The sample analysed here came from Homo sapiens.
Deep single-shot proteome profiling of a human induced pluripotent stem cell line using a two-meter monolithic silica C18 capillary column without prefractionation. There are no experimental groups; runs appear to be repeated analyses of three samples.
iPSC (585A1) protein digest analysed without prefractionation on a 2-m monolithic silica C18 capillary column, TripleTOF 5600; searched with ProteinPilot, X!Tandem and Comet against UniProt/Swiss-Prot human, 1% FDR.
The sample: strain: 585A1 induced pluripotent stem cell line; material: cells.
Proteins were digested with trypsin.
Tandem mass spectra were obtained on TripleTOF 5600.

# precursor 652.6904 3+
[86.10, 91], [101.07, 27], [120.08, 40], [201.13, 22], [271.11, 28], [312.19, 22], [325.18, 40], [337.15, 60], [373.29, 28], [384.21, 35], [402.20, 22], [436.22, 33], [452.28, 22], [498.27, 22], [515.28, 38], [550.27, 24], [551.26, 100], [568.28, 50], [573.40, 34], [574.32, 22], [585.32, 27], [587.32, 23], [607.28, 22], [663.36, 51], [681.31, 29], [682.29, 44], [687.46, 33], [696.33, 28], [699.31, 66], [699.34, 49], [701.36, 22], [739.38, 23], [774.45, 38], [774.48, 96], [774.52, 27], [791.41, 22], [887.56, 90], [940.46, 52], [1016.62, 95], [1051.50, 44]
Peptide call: QPQVDMLQEISNSLLIK (fairly confident, 90%)
Mods: none; Theoretical neutral mass: 1955.0398 Da; Bonds covered: 8 of 16; Source protein: Nesprin-2 (SYNE2, Q8WXH0); Residues whose order the peaks leave open: Q1-D5, L7-Q8, S13-L14, L15-K17
Peaks accounted for:
[86.10, 91] "imm L/I", [101.07, 27] "a1", [120.08, 40] "unassigned", [201.13, 22] "int IS", [271.11, 28] "unassigned", [312.19, 22] "unassigned", [325.18, 40] "unassigned", [337.15, 60] "b3-17", [373.29, 28] "y3", [384.21, 35] "unassigned", [402.20, 22] "int ISNS", [436.22, 33] "b4-17", [452.28, 22] "unassigned", [498.27, 22] "unassigned", [515.28, 38] "unassigned", [550.27, 24] "b5-18", [551.26, 100] "b5-17", [568.28, 50] "b5", [573.40, 34] "y5", [574.32, 22] "unassigned", [585.32, 27] "unassigned", [587.32, 23] "unassigned", [607.28, 22] "unassigned", [663.36, 51] "unassigned", [681.31, 29] "b6-18", [682.29, 44] "b6-17", [687.46, 33] "y6", [696.33, 28] "unassigned", [699.31, 66] "b6", [699.34, 49] "unassigned", [701.36, 22] "unassigned", [739.38, 23] "unassigned", [774.45, 38] "unassigned", [774.48, 96] "y7", [774.52, 27] "unassigned", [791.41, 22] "unassigned", [887.56, 90] "y8", [940.46, 52] "b8", [1016.62, 95] "y9", [1051.50, 44] "b9-18"